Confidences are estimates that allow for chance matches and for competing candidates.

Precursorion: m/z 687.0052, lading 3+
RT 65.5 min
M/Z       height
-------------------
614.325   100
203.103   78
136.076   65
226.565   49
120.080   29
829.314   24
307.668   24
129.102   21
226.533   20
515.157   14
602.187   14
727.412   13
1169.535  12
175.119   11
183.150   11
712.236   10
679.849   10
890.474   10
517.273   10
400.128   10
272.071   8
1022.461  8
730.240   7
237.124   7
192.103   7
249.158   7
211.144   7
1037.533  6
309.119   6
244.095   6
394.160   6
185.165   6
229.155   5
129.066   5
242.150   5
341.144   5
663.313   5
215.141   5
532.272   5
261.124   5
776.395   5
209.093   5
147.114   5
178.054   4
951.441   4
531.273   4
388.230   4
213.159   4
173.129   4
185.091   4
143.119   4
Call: YTEIKEEEFYIPENVR (0.99)
Mods: none
Molecular formula: C94H139N21O31
Bond coverage: 8 of 15
Protein match: Flavin-dependent thymidylate synthase (thyX, H9UE68)
Residues: 109-124
Protein's organism: Fervidobacterium pennivorans
Labelled peaks:
* 614.325 = y5+
* 136.076 = imm Y
* 120.080 = imm F
* 307.668 = y5++
* 727.412 = y6+
* 1169.535 = b9+
* 175.119 = y1+
* 183.150 = IP-CO internal
* 890.474 = y7+
* 517.273 = y4+
* 1022.461 = b8+
* 237.124 = a2+
* 211.144 = IP internal
* 1037.533 = y8+
* 394.160 = b3+
* 341.144 = PEN internal
* 388.230 = y3+

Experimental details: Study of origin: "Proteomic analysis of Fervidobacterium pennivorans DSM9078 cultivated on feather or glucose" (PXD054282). Source organism: Fervidobacterium pennivorans DSM 9078. The protein sample was treated with trypsin for digestion. Recorded on Orbitrap Exploris 480.